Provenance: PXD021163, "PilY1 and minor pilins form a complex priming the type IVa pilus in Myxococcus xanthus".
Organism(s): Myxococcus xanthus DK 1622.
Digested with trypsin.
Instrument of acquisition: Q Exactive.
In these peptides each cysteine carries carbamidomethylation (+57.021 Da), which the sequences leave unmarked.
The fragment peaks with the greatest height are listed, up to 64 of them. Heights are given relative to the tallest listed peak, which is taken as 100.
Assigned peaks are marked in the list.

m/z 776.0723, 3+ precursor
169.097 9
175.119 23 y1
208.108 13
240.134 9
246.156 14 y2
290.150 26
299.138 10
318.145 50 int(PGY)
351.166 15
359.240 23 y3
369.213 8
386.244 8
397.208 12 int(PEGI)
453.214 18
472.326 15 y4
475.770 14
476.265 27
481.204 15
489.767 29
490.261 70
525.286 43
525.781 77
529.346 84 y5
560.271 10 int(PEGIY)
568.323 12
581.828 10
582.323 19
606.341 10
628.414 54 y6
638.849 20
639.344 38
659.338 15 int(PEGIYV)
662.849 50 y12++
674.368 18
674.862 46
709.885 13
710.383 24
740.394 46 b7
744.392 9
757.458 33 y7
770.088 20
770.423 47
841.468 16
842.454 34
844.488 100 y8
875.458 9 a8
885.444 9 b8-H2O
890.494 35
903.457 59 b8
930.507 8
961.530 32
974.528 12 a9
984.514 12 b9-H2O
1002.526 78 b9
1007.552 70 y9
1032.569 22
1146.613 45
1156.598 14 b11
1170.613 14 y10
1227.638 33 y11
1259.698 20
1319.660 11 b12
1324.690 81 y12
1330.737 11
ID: KSQPEGIYVPGYYSEVGIIAR - 99%
PTMs: none
Chemical formula: C107H164N26O32
Precursor mass error: -2.3 ppm
Bond coverage: 14 of 20
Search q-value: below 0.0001
Protein match: Branched chain amino acid ABC transporter, periplasmic amino acid-binding protein (MXAN_6665, Q1CXU1)
Position in protein: 242-262
Taxon: Myxococcus xanthus
Order not shown by the fragments: K1-I7
Probably mixed in: QPAAVHALAHAINAALGNTGTTVK [z=3] - y9 890.494, y10 961.530, y11 1032.569, y12 1146.613, y13 1259.698, y14 1330.737